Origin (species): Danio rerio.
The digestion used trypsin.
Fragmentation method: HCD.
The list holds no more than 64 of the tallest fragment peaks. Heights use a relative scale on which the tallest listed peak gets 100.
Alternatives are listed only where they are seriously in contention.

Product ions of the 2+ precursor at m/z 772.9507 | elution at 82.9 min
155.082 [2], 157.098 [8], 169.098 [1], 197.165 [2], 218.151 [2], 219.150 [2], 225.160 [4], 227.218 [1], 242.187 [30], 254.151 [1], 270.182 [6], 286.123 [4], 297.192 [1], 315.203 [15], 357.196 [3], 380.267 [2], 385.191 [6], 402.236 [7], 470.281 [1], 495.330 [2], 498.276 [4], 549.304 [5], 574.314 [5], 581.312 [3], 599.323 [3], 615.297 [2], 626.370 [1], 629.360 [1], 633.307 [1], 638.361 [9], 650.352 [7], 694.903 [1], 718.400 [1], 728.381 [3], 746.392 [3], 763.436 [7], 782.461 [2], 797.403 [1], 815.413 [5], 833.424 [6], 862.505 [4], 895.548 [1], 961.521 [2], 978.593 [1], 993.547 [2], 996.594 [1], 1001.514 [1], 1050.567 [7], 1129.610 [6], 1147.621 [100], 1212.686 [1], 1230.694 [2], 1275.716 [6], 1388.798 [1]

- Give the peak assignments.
  m/z 155.082: PG internal
m/z 157.098: b2+
m/z 169.098: PA internal
m/z 218.151: y2+
m/z 242.187: a3+
m/z 270.182: b3+
m/z 286.123: PGM internal
m/z 297.192: y3-H2O+
m/z 315.203: y3+
m/z 380.267: b4-H2O+
m/z 385.191: PGMV internal
m/z 402.236: y4+
m/z 495.330: b5+
m/z 498.276: PGMVL internal
m/z 549.304: y5+
m/z 574.314: y11++
m/z 599.323: PGMVLT internal
m/z 629.360: y12-H2O++
m/z 638.361: y12++
m/z 650.352: y6+
m/z 694.903: y13++
m/z 763.436: y7+
m/z 782.461: b8+
m/z 862.505: y8+
m/z 895.548: b9+
m/z 993.547: y9+
m/z 996.594: b10+
m/z 1050.567: y10+
m/z 1129.610: y11-H2O+
m/z 1147.621: y11+
m/z 1212.686: b12-H2O+
m/z 1230.694: b12+
m/z 1275.716: y12+
m/z 1388.798: y13+

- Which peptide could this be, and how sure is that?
  1) GVLKPGMVLTFSPAK: 0.99

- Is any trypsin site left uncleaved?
  No.

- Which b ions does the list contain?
  b2, b3, b5, b8, b9, b10 and b12.

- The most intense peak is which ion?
  m/z 1147.621, ion y11+, the last 11 residues (PGMVLTFSPAK), charge 1+.

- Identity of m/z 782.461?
  The ion b8+ accounts for m/z 782.461: the first 8 residues (GVLKPGMV), charge 1+.